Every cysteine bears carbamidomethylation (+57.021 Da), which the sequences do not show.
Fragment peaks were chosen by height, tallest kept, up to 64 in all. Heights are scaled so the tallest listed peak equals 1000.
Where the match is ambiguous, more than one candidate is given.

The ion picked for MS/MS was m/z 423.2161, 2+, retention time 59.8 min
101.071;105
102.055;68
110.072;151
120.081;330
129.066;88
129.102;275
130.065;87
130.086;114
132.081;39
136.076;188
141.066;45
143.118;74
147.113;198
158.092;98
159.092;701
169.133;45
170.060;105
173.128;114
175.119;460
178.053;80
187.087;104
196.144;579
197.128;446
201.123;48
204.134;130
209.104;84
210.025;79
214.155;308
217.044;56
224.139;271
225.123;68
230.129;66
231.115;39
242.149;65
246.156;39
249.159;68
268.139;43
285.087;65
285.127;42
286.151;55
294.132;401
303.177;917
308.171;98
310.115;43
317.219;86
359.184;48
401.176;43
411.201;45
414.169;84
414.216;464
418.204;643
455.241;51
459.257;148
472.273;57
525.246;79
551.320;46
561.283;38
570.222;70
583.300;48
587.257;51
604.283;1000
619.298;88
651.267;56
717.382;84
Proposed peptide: QLWDGAR
Probability: 99%
Precursor mass error: -1.8 ppm | Intensity explained: 51% | Bond coverage: 6 of 6
Annotated peaks: y1 (175.119) | y2 (246.156) | y3 (303.177) | y4 (418.204) | y5 (604.283) | y6++ (359.184) | b2 (242.149) | y1-NH3 (158.092) | y3-NH3 (286.151) | y4-NH3 (401.176) | y5-NH3 (587.257) | y5-NH3++ (294.132) | b2-H2O (224.139) | b2-NH3 (225.123) | b3-NH3 (411.201) | b4-H2O (525.246) | a1 (101.071) | a2 (214.155) | int. GA (129.066) | imm. W (159.092)
Probably mixed in: AHVFQIDPNTK/3 at m/z 423.89, with y1 (147.113) | b2 (209.104) | b3 (308.171) | b4 (455.241) | y4 (459.257) | b5 (583.300)

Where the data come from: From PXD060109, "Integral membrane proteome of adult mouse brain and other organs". The biological material was derived from Mus musculus. Recorded for this sample: genotype: wild type; material: forebrain; extract: integral membrane fraction (carbonate-extracted); time: adult. Proteins were cut into peptides with trypsin.